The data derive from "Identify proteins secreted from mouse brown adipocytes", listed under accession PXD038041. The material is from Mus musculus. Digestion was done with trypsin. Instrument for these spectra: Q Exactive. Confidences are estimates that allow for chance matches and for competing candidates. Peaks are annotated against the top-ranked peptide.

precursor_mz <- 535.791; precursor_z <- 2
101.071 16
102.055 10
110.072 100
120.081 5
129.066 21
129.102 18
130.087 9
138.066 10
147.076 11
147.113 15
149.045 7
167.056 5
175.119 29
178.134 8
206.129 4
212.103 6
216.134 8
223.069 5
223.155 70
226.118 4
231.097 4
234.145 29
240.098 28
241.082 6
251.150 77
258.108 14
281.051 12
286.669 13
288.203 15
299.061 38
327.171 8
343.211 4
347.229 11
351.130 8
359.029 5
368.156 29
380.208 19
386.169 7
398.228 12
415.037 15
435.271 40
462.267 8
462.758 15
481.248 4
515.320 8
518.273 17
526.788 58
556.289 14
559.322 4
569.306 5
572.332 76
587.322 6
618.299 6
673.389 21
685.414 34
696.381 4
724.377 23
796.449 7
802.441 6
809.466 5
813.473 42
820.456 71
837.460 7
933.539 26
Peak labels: imm Q = 101.071, a1 = 102.055, imm H = 110.072, imm F = 120.081, y1 = 175.119, internal LH-CO = 223.155, b2-H2O = 240.098, b2-NH3 = 241.082, internal LH = 251.150, b2 = 258.108, y4^2 = 286.669, y2 = 288.203, y5^2 = 343.211, b3-H2O = 368.156, b3 = 386.169, y3 = 435.271, y7-NH3^2 = 462.758, precursor-H2O^2 = 526.788, y4 = 572.332, b5-H2O = 618.299, y5 = 685.414, y6-NH3 = 796.449, y6 = 813.473
Peptide matches:
1. EQQLHFIR: 99%
Chemical formula: C48H75N15O13 | Matched intensity: 57% | Cleavages seen: 6 of 7 | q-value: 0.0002 | Source protein: Choline/ethanolamine kinase (Chkb, O55229) | Taxon: Mus musculus | Order taken from the database: E1-Q2